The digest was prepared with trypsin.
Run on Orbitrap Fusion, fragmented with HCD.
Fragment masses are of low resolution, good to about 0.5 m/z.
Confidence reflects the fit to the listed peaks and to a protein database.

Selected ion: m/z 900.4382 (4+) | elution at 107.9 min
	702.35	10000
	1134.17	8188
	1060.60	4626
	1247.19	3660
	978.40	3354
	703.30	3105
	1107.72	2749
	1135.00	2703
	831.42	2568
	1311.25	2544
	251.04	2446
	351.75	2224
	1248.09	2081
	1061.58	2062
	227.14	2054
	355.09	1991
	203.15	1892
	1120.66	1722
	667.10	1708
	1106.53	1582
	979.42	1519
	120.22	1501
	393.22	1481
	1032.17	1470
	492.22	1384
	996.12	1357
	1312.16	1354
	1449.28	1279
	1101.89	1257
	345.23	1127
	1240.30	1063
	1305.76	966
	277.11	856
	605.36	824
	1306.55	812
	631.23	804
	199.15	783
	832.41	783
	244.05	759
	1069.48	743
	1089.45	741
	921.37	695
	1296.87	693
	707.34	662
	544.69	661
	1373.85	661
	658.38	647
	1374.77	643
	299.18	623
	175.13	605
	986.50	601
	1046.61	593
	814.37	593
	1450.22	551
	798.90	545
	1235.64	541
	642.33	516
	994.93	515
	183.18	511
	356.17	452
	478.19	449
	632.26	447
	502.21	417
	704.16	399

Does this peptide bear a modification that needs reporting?
Modifications to report: none.

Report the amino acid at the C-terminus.
It is arginine (R).

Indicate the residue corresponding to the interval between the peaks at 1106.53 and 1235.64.
It works out to 129.11, which fits glutamate (E) (residue mass 129.04).

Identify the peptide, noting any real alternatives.
FMNLAFQHMADTAERLNEFPEQFEPLFGLR (near certain, 98%)

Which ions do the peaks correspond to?
175.13 is y(1), 345.23 is y(3), 492.22 is y(4), 605.36 is y(5), 702.35 is y(6), 351.75 is y(6)^2+, 831.42 is y(7), 978.40 is y(8), 1106.53 is y(9), 1235.64 is y(10), 667.10 is y(11)^2+, 1240.30 is y(21)^2+, 1305.76 is y(22)^2+, 1032.17 is y(26)^3+, 1069.48 is y(27)^3+, 1107.72 is y(28)^3+, 393.22 is b(3), 996.12 is b(17)^2+, 1060.60 is b(18)^2+, 1134.17 is b(19)^2+, 1247.19 is b(21)^2+, 1311.25 is b(22)^2+, 1449.28 is b(24)^2+, 814.37 is y(7)-NH3, 1089.45 is y(9)-NH3, 251.04 is a(2), 478.19 is a(4), 703.30 is y(6) M+1, 832.41 is y(7) M+1, 979.42 is y(8) M+1

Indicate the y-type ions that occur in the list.
y1, y3, y4, y5, y6, y7, y8, y9, y10, y11, y21, y22, y26, y27 and y28.

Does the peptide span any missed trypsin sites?
Total missed: 1 (after R15).

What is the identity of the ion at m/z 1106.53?
The identity of the m/z 1106.53 peak is y(9): the last 9 residues (QFEPLFGLR), charge 1+.

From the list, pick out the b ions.
b3, b17, b18, b19, b21, b22 and b24.